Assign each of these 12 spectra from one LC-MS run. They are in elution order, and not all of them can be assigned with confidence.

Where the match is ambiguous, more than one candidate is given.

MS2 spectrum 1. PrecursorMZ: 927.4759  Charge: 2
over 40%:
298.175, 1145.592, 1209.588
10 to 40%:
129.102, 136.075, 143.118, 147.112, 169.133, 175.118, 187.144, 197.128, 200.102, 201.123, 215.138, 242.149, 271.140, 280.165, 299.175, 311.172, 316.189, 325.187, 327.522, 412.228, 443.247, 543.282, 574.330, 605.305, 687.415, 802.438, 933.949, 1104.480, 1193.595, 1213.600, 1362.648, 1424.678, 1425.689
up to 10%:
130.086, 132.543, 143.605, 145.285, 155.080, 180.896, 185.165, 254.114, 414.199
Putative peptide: ITTISQPM(ox)YDIGAVATR selected as M+1 (confidence 95%)
Modified residues: oxidation on M8
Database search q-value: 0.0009
Source protein: Transcriptional regulator, LacI family (HMP0721_0560, E6MEX7)
Identified fragments: y11 (1209.588); y11-CH4SO (1145.592); b3-H2O (298.175); b2 (215.138); b2-H2O (197.128); a2 (187.144); int IGA (242.149); y13 isotope (1425.689); y7 (687.415); y13 (1424.678); y6 (574.330); y1 (175.118); Y immonium (136.075); y8 (802.438); int IS (201.123); b3 (316.189)

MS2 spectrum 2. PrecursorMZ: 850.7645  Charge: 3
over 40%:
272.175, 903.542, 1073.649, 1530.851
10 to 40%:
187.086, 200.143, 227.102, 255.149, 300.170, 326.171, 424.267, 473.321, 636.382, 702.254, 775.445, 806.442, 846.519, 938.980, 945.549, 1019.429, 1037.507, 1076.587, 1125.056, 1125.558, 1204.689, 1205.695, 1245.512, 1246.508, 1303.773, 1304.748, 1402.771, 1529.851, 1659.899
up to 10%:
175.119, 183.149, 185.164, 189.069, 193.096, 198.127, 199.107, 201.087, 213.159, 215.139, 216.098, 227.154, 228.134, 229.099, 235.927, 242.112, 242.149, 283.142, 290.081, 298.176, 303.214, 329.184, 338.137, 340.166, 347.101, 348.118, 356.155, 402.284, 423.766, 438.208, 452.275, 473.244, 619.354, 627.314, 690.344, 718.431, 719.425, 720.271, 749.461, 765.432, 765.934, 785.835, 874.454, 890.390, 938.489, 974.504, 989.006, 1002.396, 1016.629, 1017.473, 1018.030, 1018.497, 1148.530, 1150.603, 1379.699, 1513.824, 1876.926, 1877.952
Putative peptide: WIGGTSAGC(cam)EPEVMGLGPIYAVRK selected as M+2 (confidence 99%)
Modified residues: carbamidomethylation on C9
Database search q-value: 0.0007
Source protein: Acetyl-CoA acetyltransferase (HMP0721_1667, E6MHW2)
Identified fragments: a2 (272.175); y8 (903.542); y10 (1073.649); y14 isotope (1530.851); y22++ isotope (1125.558); y14 (1529.851); y7 (846.519); y11 isotope (1205.695); y11 (1204.689); int EP (227.102); y5 (636.382); y4 (473.321); b10 (1019.429); y12 (1303.773); y22++ (1125.056); b12 isotope (1246.508); b2 (300.170); b12 (1245.512); int PEV (326.171); y7++ isotope (424.267); y9 (1016.629); y14++ isotope (765.934); y17++ (938.489); y2 (303.214); int EP-CO (199.107); int GGT (216.098); int IGGT (329.184); y7++ (423.766); y6 (749.461); y14++ (765.432); int PEVMGL (627.314); b9 (890.390); y3 (402.284); y5-NH3 (619.354); y8++ (452.275); int GC(cam)E (347.101); int IGG (228.134); int C(cam)E (290.081); int MG (189.069)

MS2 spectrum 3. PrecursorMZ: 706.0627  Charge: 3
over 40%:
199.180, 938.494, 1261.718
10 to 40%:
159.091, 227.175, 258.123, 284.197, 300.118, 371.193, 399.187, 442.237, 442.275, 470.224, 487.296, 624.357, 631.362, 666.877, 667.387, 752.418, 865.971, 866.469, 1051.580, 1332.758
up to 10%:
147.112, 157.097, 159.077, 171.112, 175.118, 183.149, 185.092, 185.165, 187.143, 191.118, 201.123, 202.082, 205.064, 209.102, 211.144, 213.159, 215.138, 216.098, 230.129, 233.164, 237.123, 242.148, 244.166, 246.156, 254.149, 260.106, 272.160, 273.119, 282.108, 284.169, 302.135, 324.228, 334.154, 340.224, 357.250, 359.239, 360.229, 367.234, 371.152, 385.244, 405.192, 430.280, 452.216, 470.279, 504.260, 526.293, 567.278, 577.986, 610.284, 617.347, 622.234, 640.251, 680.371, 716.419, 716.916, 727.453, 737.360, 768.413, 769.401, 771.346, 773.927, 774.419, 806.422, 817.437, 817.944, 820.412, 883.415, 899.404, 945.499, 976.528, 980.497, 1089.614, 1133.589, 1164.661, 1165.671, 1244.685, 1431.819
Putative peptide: LLGTPSDVAPILWQHGALAR selected as M+1 (confidence 99%)
Modified residues: none
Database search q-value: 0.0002
Source protein: Anaerobic ribonucleoside-triphosphate reductase (nrdD, E6MF34)
Identified fragments: y11 (1261.718); a2 (199.180); y8 (938.494); y11++ (631.362); int PSD (300.118); b3 (284.197); b2 (227.175); y16++ isotope (866.469); y12 (1332.758); y7 (752.418); y6 (624.357); y9 (1051.580); y16++ (865.971); W immonium (159.091); int PSDV (399.187); int PSDVA (470.224); y5 (487.296); y12++ (666.877); y15++ isotope (817.944); b15-NH3++ (806.422); y1 (175.118); b4 (385.244); int PSD-H2O (282.108); y15++ (817.437); int PI-CO (183.149); b4-H2O (367.234); y9++ (526.293); int LGT-H2O (254.149); int PIL (324.228); int SDV (302.135); int LGT (272.160); int LG (171.112); a4 (357.250); int PS (185.092); int GT (159.077); y10 isotope (1165.671); y10 (1164.661); y11-NH3 (1244.685); y13++ isotope (716.916); y13 (1431.819); int PS-CO (157.097); y14++ (773.927); int GAL (242.148); int PSDVAP (567.278); y2 (246.156); int PI (211.144); y3 (359.239); y13++ (716.419); y4 (430.280)

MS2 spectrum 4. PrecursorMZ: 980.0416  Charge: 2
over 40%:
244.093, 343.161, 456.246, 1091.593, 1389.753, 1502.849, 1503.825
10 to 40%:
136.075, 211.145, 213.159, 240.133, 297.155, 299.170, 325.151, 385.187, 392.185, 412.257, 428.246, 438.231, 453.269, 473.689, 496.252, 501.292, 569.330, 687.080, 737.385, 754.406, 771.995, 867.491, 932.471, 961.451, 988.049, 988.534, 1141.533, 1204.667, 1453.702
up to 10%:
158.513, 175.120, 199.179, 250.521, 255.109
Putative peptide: ENVIIGQLIPAGTGVGTYR selected as M+1 (confidence 90%)
Modified residues: none
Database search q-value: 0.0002
Source protein: DNA-directed RNA polymerase subunit beta' (rpoC, E6MHM8)
Identified fragments: b3 (343.161); y14 (1389.753); y11 (1091.593); b2 (244.093); y15 (1502.849); b4 (456.246); y12 (1204.667); b3-H2O (325.151); b4-H2O (438.231); b7-NH3 (737.385); b8 (867.491); b7 (754.406); b5 (569.330); int IGQ (299.170); int IIGQ (412.257); int VI (213.159); y4 (496.252); Y immonium (136.075); int IP (211.145); y1 (175.120)

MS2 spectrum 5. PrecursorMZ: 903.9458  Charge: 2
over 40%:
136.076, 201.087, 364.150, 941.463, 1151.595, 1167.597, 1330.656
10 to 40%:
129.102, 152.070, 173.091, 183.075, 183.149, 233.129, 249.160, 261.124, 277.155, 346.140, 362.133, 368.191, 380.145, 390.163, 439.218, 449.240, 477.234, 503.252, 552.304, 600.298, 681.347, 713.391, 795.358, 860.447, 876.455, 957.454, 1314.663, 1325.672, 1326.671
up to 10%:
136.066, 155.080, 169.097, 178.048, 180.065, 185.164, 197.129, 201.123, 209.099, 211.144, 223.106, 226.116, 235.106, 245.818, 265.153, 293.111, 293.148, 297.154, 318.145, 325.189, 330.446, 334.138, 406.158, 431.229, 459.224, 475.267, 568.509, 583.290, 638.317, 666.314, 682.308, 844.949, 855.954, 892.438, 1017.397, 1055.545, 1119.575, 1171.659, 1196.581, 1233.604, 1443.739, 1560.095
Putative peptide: EAYIYP(ox)LPYELYEK (confidence 40%) or EAYIYPLP(ox)YELYEK (confidence 30%) or other (confidence 30%)
Too few site-determining ions to place the modification firmly.
Identified fragments, taking the likeliest candidate: b3 (364.150); Y immonium (136.076); y9 (1167.597); b2 (201.087); y10 (1330.656); y7 (941.463); int PYE (390.163); int LPYE (503.252); b3-H2O (346.140); int YI-CO (249.160); int PY (261.124); y4 (552.304); b4 (477.234); a2 (173.091); int YI (277.155); int PY-CO (233.129); y1-H2O (129.102); int PYELYE (795.358); b2-H2O (183.075); a4 (449.240); y5 (681.347); y3 (439.218); int LP-CO (183.149); y11 (1443.739); int PYELY (666.314); b4-H2O (459.224); int LP (211.144); int YE (293.111); int AY (235.106)

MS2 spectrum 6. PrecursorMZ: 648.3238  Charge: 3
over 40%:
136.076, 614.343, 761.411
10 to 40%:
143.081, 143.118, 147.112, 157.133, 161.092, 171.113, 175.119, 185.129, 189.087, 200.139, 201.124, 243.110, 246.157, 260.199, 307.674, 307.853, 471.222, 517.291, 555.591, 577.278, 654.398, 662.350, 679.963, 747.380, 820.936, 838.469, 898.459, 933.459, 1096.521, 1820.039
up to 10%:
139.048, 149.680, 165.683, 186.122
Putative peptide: IDINQYVYGDFPGWVR selected as M+1 (confidence 90%)
Modified residues: none
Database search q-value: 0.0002
Source protein: Putative CRISPR-associated protein, Csm6 family (HMP0721_1306, E6MH22)
Identified fragments: y5 (614.343); Y immonium (136.076); y6 (761.411); y8 (933.459); y9 (1096.521); y4 (517.291); y1 (175.119); int DINQ (471.222); int NQ (243.110); y5++ (307.674); a2 (201.124)

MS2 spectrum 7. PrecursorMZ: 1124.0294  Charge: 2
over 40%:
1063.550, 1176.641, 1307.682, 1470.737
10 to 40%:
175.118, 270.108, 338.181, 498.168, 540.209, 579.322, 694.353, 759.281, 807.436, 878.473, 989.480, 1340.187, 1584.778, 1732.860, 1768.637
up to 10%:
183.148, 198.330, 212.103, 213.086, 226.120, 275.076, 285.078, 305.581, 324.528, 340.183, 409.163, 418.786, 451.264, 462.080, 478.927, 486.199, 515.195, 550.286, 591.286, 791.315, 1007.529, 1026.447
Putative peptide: MNGPDFNYMLGQAIDQIYR selected as M+1 (confidence 95%)
Modified residues: none
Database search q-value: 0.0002
Source protein: fructose-bisphosphate aldolase (HMP0721_2278, E6MJU3)
Identified fragments: y9 (1063.550); y10 (1176.641); y11 (1307.682); y12 (1470.737); y4 (579.322); y13 (1584.778); y7 (878.473); y5 (694.353); int GPD (270.108); y6 (807.436); y2 (338.181); b7-NH3 (759.281); y1 (175.118); int DFNY (540.209); b5-NH3 (498.168); int PD (213.086); y3 (451.264); b5 (515.195)

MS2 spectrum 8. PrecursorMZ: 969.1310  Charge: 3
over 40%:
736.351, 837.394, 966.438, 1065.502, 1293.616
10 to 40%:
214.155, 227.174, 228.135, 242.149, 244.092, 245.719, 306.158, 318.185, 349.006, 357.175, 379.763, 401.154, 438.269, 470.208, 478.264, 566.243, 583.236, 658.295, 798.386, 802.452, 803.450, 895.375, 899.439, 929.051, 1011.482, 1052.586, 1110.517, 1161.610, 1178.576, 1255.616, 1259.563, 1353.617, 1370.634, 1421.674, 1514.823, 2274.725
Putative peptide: QISAYQHAAGVEDIQDLVETGIMEMR selected as M+1 (confidence 95%)
Modified residues: none
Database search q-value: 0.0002
Source protein: Anaerobic ribonucleoside-triphosphate reductase (nrdD, E6MF34)
Identified fragments: y8 (966.438); y7 (837.394); y9 (1065.502); y6 (736.351); y11 (1293.616); y12 (1421.674); b12 (1255.616); y10 (1178.576); b13-NH3 (1353.617); y2 (306.158); a2 (214.155); b13 (1370.634); y4 (566.243); int QD (244.092); b8 (899.439); b2 (242.149); int DIQ (357.175); int AGV (228.135)

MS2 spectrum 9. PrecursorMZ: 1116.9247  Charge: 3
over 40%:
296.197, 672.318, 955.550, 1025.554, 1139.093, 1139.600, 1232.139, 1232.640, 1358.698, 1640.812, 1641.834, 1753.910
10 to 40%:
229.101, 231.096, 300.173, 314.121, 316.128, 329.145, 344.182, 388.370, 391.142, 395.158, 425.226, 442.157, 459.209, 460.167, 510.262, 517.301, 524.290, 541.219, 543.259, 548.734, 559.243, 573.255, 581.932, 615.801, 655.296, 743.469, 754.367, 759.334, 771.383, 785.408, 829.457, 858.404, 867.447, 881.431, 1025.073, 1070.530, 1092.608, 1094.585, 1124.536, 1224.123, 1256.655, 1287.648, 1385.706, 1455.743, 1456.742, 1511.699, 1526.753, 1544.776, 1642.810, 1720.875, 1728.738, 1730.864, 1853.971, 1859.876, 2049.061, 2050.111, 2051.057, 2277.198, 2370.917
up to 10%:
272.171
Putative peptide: VIVNDTEIWPMPVVIGQAEYHPDILGELAK selected as M+2 (confidence 90%)
Modified residues: none
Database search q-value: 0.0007
Source protein: Putative indolepyruvate ferredoxin oxidoreductase, beta subunit (HMP0721_0622, E6MF39)
Identified fragments: y21++ isotope (1139.600); y9 (955.550); y22++ isotope (1232.640); y21++ (1139.093); y15 (1640.812); y16 (1753.910); y22++ (1232.139); int PVV (296.197); int PMPVV (524.290); b7 (771.383); y19++ (1025.073); int NDTE (460.167); int VND (329.145); y21 (2277.198); y19 (2049.061); y13 isotope (1456.742); y5 (517.301); y13 (1455.743); y10 (1092.608); int TEI (344.182); y7 (743.469); b8-NH3 (867.447); b7-NH3 (754.367); int DTEI (459.209)

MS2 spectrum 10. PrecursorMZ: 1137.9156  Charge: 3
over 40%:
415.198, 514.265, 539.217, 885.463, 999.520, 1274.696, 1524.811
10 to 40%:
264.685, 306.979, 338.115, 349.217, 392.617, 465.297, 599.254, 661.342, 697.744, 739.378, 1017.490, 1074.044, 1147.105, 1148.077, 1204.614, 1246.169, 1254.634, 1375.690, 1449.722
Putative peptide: DLWVFIETNPDGSAQNVGLELLNPGRELADK selected as M+1 (confidence 90%)
Modified residues: none
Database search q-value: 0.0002
Source protein: Electron transfer flavoprotein FAD-binding domain protein (etfA, E6MI07)
Identified fragments: b3 (415.198); y8 (885.463); y14 (1524.811); b4 (514.265); y9 (999.520); y26++ (1375.690); y22++ (1147.105); b5 (661.342); y24++ (1254.634)

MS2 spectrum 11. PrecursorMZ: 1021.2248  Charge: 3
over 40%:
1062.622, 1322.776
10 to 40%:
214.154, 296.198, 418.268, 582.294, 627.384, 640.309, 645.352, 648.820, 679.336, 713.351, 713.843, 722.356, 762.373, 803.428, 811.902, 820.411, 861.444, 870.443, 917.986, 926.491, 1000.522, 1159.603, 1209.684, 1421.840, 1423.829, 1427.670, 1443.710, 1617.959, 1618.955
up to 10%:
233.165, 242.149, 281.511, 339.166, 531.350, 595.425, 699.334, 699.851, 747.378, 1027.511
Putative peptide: QLDKNLANFHDFPVVIFPSFTVLSAIK selected as M+1 (confidence 90%)
Modified residues: none
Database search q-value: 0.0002
Source protein: Triosephosphate isomerase (tpiA, E6MG41)
Identified fragments: y10 (1062.622); y12 (1322.776); y11 (1209.684); y15 isotope (1618.955); b12++ (722.356); y15 (1617.959); b12-NH3++ (713.843); b15-NH3++ (861.444); b11-NH3++ (640.309); b16++ (926.491); b11++ (648.820); y13 (1421.840); a2 (214.154); b16-NH3++ (917.986); b12 (1443.710); b14-NH3++ (811.902); y4 (418.268); b13-NH3++ (762.373); b14++ (820.411); int PVV (296.198); b12-H2O++ (713.351); b5-NH3 (582.294); b9-NH3 (1027.511); y5 (531.350); b2 (242.149); b3-H2O (339.166)

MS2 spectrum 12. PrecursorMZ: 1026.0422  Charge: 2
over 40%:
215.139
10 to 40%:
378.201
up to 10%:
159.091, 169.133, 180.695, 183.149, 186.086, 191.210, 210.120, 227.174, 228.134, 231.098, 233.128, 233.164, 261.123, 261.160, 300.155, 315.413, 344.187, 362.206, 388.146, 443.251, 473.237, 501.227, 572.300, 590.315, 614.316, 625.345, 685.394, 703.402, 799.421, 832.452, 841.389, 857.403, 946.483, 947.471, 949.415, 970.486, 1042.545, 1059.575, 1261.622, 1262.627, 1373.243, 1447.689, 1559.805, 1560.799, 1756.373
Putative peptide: FLTEVLENLSDANLIYPV selected as M+1 (confidence 75%) or FLTEVLENLSDAN(deam)LIYPV (confidence 20%)
Deamidation and a 13C precursor both add about 1 Da.
Source protein: S-ribosylhomocysteine lyase (luxS, E6ME56)
Identified fragments, taking the likeliest candidate: y2 (215.139); y3 (378.201); int YP-CO (233.128); b5 (590.315); b9 (1059.575); b14 isotope (1560.799); int YP (261.123); b14 (1559.805); b6 (703.402); b7 (832.452); int LTEV (443.251); b2 (261.160); b8 (946.483); int SDAN (388.146); b4-H2O (473.237); b9-NH3 (1042.545); b6-H2O (685.394); b5-H2O (572.300); b11 isotope (1262.627); a2 (233.164); int TE (231.098); b11 (1261.622); int NL (228.134); int AN (186.086); b3 (362.206); int LI (227.174)

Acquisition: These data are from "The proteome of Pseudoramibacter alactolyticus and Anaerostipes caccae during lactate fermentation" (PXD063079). The study covers Anaerostipes caccae and Pseudoramibacter alactolyticus. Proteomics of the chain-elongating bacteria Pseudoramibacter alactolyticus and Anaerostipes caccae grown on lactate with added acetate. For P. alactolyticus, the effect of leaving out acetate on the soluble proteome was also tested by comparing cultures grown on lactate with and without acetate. Recorded for this sample: material: cells; time: mid-exponential phase. The protease used was trypsin. Tandem mass spectra were obtained on Q Exactive by means of HCD fragmentation.